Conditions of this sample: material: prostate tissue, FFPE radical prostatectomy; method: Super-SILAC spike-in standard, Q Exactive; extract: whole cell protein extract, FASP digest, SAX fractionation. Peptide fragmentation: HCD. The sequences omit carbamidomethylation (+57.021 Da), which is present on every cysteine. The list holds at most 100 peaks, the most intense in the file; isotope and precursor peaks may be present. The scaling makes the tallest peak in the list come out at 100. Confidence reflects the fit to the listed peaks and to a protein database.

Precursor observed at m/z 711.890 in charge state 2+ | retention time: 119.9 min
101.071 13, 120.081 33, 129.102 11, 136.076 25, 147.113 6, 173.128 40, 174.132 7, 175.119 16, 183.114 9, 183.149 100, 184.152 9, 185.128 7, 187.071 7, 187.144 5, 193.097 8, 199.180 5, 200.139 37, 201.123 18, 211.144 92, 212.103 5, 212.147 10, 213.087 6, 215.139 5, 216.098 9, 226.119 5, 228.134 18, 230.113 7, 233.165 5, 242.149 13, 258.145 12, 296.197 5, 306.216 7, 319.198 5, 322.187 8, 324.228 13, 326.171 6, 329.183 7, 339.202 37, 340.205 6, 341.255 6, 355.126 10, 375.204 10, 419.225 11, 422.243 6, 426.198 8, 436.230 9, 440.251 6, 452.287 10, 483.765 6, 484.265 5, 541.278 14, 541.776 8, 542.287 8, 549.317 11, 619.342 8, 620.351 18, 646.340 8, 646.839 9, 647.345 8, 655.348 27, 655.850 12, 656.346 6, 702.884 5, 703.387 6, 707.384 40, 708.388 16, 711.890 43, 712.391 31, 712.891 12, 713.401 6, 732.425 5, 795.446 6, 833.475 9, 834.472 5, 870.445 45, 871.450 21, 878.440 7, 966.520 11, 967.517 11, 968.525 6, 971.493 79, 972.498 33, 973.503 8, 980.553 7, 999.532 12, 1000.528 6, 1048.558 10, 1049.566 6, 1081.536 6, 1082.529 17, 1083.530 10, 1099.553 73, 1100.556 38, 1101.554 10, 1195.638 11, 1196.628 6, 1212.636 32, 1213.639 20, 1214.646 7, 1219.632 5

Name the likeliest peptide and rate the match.
LPIQTYSALNFR (prob. 99%)

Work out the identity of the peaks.
183.149 [a2], 211.144 [b2], 971.493 [y8], 1099.553 [y9], 870.445 [y7], 711.890 [p++], 707.384 [y6], 1100.556 [y9 isotope], 339.202 [int PIQ], 200.139 [int LN-CO], 972.498 [y8 isotope], 120.081 [F immonium], 1212.636 [y10], 712.391 [p++ isotope], 655.348 [y11++], 136.076 [Y immonium], 871.450 [y7 isotope], 1213.639 [y10 isotope], 620.351 [y5], 228.134 [int LN], 1082.529 [y9-NH3], 708.388 [y6 isotope], 175.119 [y1], 541.278 [y9-H2O++], 101.071 [Q immonium], 324.228 [b3], 242.149 [int IQ], 655.850 [y11++ isotope], 712.891 [p++ 2nd isotope], 549.317 [y4], 375.204 [int LNF], 1101.554 [y9 2nd isotope], 452.287 [b4], 1083.530 [y9-NH3 isotope], 212.147 [b2 isotope], 646.839 [y11-NH3++], 436.230 [y3], 184.152 [a2 isotope], 541.776 [y9-H2O++ isotope], 647.345 [y11-NH3++ isotope], 973.503 [y8 2nd isotope], 322.187 [y2], 646.340 [y11-H2O++], 185.128 [int AL], 1214.646 [y10 2nd isotope], 230.113 [int QT], 306.216 [b3-H2O], 440.251 [int PIQT], 656.346 [y11++ 2nd isotope], 703.387 [p-H2O++ isotope], 340.205 [int PIQ isotope], 1081.536 [y9-H2O], 212.103 [int QT-H2O], 702.884 [p-H2O++]

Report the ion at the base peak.
The m/z 183.149 peak is a2, meaning the first 2 residues (LP), charge 1+, minus CO.